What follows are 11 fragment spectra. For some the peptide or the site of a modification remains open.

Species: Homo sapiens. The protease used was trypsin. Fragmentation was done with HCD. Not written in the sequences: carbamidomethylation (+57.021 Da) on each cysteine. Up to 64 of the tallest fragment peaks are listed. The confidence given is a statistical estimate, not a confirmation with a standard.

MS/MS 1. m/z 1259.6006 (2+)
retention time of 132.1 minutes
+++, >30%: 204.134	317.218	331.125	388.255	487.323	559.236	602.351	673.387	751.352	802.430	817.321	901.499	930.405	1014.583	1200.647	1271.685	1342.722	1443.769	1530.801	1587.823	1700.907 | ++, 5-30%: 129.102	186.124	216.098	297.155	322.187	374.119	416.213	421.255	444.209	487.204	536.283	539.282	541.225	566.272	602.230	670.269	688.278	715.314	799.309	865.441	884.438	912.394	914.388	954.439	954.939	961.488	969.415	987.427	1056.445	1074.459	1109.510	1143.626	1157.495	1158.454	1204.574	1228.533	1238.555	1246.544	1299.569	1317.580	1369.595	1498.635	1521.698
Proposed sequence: SQDLDEELGSTAAGEIVEADVAIGK isolated at M+1
Certainty: 90%
Explained peaks:
mz,ion
129.102,y1-H2O
186.124,y2-H2O
204.134,y2
216.098,b2
317.218,y3
331.125,b3
374.119,internal DEE
388.255,y4
416.213,a4
444.209,b4
487.204,internal LDEE
487.323,y5
541.225,b5-H2O
559.236,b5
602.351,y6
670.269,b6-H2O
673.387,y7
688.278,b6
799.309,b7-H2O
802.430,y8
817.321,b7
901.499,y9
912.394,b8-H2O
930.405,b8
969.415,b9-H2O
987.427,b9
1014.583,y10
1056.445,b10-H2O
1074.459,b10
1143.626,y11
1157.495,b11-H2O
1200.647,y12
1228.533,b12-H2O
1246.544,b12
1271.685,y13
1299.569,b13-H2O
1317.580,b13
1342.722,y14
1443.769,y15
1530.801,y16
1587.823,y17
1700.907,y18

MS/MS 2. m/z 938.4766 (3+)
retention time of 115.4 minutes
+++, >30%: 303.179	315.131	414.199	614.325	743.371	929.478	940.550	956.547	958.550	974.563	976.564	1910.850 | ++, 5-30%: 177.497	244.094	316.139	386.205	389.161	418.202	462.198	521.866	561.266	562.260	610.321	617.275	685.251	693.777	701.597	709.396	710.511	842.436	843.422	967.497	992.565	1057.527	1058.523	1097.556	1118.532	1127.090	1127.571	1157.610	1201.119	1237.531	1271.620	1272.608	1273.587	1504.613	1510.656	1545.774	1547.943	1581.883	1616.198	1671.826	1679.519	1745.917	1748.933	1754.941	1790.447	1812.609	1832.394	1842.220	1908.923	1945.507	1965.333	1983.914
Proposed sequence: DQAVFPQNGLVVSSVDVQ(+0.98)SVEPVDQR
Certainty: 60%
Runners-up: DQAVFPQN(+0.98)GLVVSSVDVQSVEPVDQR (confidence 20%); DQAVFPQNGLVVSSVDVQSVEPVDQR isolated at M+1 (confidence 10%)
Explained peaks (top candidate):
mz,ion
244.094,b2
303.179,y2
315.131,b3
386.205,a4
414.199,b4
418.202,y3
561.266,b5
614.325,y5
743.371,y6
842.436,y7
929.478,y8
1058.523,y9
1127.090,y21^2+
1272.608,y11

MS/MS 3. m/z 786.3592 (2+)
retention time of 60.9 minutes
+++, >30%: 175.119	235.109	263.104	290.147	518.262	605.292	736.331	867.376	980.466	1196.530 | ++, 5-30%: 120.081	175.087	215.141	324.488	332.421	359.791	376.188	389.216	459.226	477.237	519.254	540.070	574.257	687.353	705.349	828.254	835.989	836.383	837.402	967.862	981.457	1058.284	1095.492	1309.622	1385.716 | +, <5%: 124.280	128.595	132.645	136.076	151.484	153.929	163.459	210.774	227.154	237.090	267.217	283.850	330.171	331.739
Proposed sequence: DFLTDLMMSEVDR
Certainty: 99%
Explained peaks:
mz,ion
120.081,immonium F
175.119,y1
215.141,internal LT
235.109,a2
263.104,b2
290.147,y2
376.188,b3
389.216,y3
459.226,b4-H2O
477.237,b4
518.262,y4
574.257,b5-H2O
605.292,y5
705.349,b6
736.331,y6
836.383,b7
867.376,y7
980.466,y8
1095.492,y9
1196.530,y10
1309.622,y11

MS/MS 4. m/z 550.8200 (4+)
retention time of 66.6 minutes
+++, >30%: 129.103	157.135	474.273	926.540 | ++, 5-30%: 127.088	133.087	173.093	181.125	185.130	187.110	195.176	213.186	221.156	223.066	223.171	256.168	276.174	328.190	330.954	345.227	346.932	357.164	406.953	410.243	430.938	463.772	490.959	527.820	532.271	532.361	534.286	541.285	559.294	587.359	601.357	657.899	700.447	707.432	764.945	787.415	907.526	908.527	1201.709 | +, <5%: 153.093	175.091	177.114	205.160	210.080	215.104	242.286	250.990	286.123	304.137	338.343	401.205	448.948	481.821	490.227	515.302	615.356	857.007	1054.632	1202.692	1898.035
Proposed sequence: ALAMTALDVIFKPELLEGIR
Certainty: 99%
Explained peaks:
mz,ion
157.135,a2
173.093,internal TA
185.130,b2
187.110,internal DV-CO
215.104,internal DV
256.168,b3
276.174,internal FK
286.123,internal AMT-H2O
304.137,internal AMT
328.190,internal LDV
345.227,y3
401.205,internal TALD
463.772,y8^2+
474.273,y4
527.820,y9^2+
541.285,b6-H2O
559.294,b6
587.359,y5
601.357,y10^2+
657.899,y11^2+
700.447,y6
707.432,y12^2+
764.945,y13^2+
787.415,b8
857.007,y15^2+
907.526,y16^2+
908.527,y8-H2O
926.540,y8
1054.632,y9
1201.709,y10

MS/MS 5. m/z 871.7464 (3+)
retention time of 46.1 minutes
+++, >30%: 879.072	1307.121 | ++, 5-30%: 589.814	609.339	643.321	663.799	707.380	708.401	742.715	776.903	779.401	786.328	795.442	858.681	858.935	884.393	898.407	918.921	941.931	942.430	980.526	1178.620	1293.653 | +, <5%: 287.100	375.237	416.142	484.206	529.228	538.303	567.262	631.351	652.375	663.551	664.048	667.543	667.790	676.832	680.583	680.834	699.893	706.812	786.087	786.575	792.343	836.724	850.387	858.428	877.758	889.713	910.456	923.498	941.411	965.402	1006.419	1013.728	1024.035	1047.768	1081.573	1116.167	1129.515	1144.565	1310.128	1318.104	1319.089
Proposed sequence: N(+0.98)GNELSDFQTNVDPTGQSVAYSIR
Certainty: 75%
Runners-up: NGN(+0.98)ELSDFQTNVDPTGQSVAYSIR (confidence 20%)
Explained peaks (top candidate):
mz,ion
287.100,b3
375.237,y3
416.142,b4
529.228,b5
538.303,y4
589.814,y11^2+
609.339,y5
708.401,y6
795.442,y7
923.498,y8
980.526,y9
1006.419,b9
1081.573,y10
1178.620,y11
1293.653,y12
1307.121,p^2+

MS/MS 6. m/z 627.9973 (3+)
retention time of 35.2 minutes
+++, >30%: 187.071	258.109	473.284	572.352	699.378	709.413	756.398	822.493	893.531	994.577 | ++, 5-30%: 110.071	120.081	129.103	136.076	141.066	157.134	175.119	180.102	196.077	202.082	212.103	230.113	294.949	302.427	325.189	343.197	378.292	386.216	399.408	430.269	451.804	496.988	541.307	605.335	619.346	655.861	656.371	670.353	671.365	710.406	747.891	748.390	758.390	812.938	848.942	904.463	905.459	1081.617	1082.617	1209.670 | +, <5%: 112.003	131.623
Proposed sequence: ADAINSTQSTALHVAVQR
Certainty: 99%
Explained peaks:
mz,ion
110.071,immonium H
175.119,y1
187.071,b2
202.082,internal NS
230.113,a3
258.109,b3
473.284,y4
541.307,y10^2+
572.352,y5
605.335,y11^2+
655.861,y12^2+
699.378,y13^2+
709.413,y6
747.891,y14-NH3^2+
748.390,y14-NH3^2+ M+1
756.398,y14^2+
812.938,y15^2+
822.493,y7
893.531,y8
994.577,y9
1081.617,y10
1082.617,y10 M+1
1209.670,y11

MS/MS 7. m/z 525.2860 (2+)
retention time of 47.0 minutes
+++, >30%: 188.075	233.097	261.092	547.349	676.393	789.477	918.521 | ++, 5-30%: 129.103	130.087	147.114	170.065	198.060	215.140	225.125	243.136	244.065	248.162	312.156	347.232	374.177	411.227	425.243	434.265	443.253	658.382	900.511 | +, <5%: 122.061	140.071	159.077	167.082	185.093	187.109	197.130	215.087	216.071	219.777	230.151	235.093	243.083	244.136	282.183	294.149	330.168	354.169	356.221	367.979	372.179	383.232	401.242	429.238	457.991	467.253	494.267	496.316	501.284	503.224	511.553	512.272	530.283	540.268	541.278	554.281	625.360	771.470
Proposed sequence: MELELSVTK
Certainty: 99%
Explained peaks:
mz,ion
129.103,y1-H2O
130.087,y1-NH3
147.114,y1
187.109,internal SV
215.140,internal EL-CO
225.125,internal EL-H2O
230.151,y2-H2O
233.097,a2
243.083,b2-H2O
243.136,internal EL
248.162,y2
261.092,b2
312.156,internal ELS-H2O
330.168,internal ELS
347.232,y3
354.169,internal ELE-H2O
356.221,internal LEL
372.179,internal ELE
374.177,b3
401.242,internal LSVT
429.238,internal ELSV
434.265,y4
443.253,internal LELS
503.224,b4
547.349,y5
658.382,y6-H2O
676.393,y6
771.470,y7-H2O
789.477,y7
900.511,y8-H2O
918.521,y8

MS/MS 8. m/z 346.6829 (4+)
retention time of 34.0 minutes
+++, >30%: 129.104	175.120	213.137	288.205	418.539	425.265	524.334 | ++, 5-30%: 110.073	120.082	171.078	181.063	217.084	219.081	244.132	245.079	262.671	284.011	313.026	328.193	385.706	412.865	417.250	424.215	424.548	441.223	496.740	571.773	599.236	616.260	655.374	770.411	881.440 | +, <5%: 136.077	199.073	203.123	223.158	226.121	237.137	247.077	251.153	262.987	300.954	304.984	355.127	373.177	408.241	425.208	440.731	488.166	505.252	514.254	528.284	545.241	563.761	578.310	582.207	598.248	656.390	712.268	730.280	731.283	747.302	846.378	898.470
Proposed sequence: IKDEQDMVHIR
Certainty: 99%
Explained peaks:
mz,ion
110.073,immonium H
175.120,y1
213.137,y3^2+
217.084,internal DE-CO
219.081,internal DM-CO
223.158,internal HI-CO
237.137,internal VH
244.132,internal KD
245.079,internal DE
247.077,internal DM
251.153,internal HI
262.671,y4^2+
288.205,y2
328.193,y5^2+
373.177,internal KDE
385.706,y6^2+
408.241,y3-NH3
424.215,y10^3+
424.548,y10^3+ M+1
425.265,y3
440.731,y7-H2O^2+
441.223,y7-NH3^2+
488.166,internal DEQD
505.252,y8-H2O^2+
514.254,y8^2+
524.334,y4
571.773,y9^2+
655.374,y5
770.411,y6
881.440,y7-NH3
898.470,y7

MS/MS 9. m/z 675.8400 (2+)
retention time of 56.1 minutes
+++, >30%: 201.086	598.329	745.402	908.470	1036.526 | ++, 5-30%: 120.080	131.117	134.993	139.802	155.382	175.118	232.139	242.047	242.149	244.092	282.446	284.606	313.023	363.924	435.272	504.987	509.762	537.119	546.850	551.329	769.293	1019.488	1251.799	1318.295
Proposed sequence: EALQYFYFLR isolated at M+1
Certainty: 90%
Explained peaks:
mz,ion
120.080,immonium F
175.118,y1
201.086,b2
242.149,internal LQ
435.272,y3
598.329,y4
745.402,y5
908.470,y6
1019.488,y7-NH3
1036.526,y7

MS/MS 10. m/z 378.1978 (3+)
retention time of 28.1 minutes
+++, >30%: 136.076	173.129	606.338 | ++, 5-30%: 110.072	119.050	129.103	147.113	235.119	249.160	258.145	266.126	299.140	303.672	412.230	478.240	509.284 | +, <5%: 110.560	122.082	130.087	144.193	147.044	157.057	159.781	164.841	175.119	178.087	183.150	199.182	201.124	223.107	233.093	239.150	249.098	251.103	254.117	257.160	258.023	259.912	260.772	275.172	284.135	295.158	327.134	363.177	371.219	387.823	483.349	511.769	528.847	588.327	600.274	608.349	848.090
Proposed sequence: YYSLPPHQK
Certainty: 99%
Explained peaks:
mz,ion
110.072,immonium H
129.103,y1-H2O
130.087,y1-NH3
136.076,immonium Y
147.113,y1
173.129,internal SL-CO
201.124,internal SL
223.107,internal YS-CO
233.093,internal YS-H2O
235.119,internal PH
251.103,internal YS
257.160,y2-H2O
258.145,y2-NH3
266.126,internal HQ
275.172,y2
295.158,y5-NH3^2+
299.140,a2
303.672,y5^2+
327.134,b2
363.177,internal PHQ
412.230,y3
509.284,y4
606.338,y5

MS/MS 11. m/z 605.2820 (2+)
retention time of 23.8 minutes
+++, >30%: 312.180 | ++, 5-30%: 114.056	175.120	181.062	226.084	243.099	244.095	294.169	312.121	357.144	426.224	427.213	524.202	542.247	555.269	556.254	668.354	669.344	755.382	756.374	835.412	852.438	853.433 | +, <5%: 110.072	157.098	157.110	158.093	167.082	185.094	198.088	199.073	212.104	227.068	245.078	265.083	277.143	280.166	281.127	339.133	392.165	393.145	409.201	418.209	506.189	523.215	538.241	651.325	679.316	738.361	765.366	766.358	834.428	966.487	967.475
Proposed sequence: (+43.01)-AENPSLENHR
Certainty: 90%
Explained peaks:
mz,ion
110.072,immonium H
157.098,internal PS-CO
157.110,y1-H2O
158.093,y1-NH3
167.082,internal PS-H2O
175.120,y1
185.094,internal PS
212.104,internal NP
226.084,b2-H2O
244.095,b2
294.169,y2-H2O
312.180,y2
409.201,y3-NH3
418.209,y7-NH3^2+
426.224,y3
538.241,y4-NH3
555.269,y4
651.325,y5-NH3
668.354,y5
738.361,y6-NH3
755.382,y6
834.428,y7-H2O
835.412,y7-NH3
852.438,y7
966.487,y8